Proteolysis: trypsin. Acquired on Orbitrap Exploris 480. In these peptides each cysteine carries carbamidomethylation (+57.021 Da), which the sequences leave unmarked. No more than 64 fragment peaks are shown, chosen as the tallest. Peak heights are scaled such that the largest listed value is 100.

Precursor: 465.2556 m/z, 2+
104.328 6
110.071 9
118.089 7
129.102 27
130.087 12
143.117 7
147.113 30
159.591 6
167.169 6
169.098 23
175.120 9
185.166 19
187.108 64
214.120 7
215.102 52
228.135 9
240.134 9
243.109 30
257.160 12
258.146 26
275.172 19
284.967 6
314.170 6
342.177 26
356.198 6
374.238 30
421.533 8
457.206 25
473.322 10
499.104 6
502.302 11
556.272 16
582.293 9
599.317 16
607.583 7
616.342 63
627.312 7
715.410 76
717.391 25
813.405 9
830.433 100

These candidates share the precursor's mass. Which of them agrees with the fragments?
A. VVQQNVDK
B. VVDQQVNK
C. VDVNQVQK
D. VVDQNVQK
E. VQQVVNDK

It's C: VDVNQVQK.

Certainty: 99%
Fragment ions: 147.113 y1 | 275.172 y2 | 374.238 y3 | 502.302 y4 | 616.342 y5 | 715.410 y6 | 830.433 y7 | 215.102 b2 | 314.170 b3 | 556.272 b5 | 129.102 y1-H2O | 130.087 y1-NH3 | 257.160 y2-H2O | 258.146 y2-NH3 | 599.317 y5-NH3 | 813.405 y7-NH3 | 187.108 a2 | 214.120 internal-VN | 228.135 internal-QV | 243.109 internal-NQ | 342.177 internal-VNQ | 457.206 internal-DVNQ